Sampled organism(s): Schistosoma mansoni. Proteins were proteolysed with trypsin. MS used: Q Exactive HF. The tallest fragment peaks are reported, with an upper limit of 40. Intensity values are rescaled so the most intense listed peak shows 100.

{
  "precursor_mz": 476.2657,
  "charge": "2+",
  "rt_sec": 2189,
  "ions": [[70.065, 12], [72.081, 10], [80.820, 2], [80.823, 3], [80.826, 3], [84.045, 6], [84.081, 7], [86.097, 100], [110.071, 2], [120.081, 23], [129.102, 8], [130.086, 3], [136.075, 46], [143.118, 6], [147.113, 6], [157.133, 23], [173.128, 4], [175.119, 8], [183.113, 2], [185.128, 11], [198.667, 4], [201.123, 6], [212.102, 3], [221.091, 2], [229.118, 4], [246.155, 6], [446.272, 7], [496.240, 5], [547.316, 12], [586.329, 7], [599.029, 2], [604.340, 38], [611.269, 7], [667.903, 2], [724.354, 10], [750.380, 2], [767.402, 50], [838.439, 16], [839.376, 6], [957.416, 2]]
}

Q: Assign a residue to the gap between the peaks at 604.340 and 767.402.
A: Here the gap is 163.062, a match for tyrosine (Y) with its residue mass of 163.063.

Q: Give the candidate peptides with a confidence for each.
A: LAYGTALSR
Estimated probability: 0.99

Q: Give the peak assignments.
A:
m/z 86.097: imm(L/I)
m/z 136.075: imm(Y)
m/z 157.133: a2
m/z 173.128: internal LS-CO
m/z 175.119: y1
m/z 183.113: internal LS-H2O
m/z 185.128: b2
m/z 201.123: internal LS
m/z 221.091: internal YG
m/z 446.272: y4
m/z 547.316: y5
m/z 586.329: y6-H2O
m/z 604.340: y6
m/z 750.380: y7-NH3
m/z 767.402: y7
m/z 838.439: y8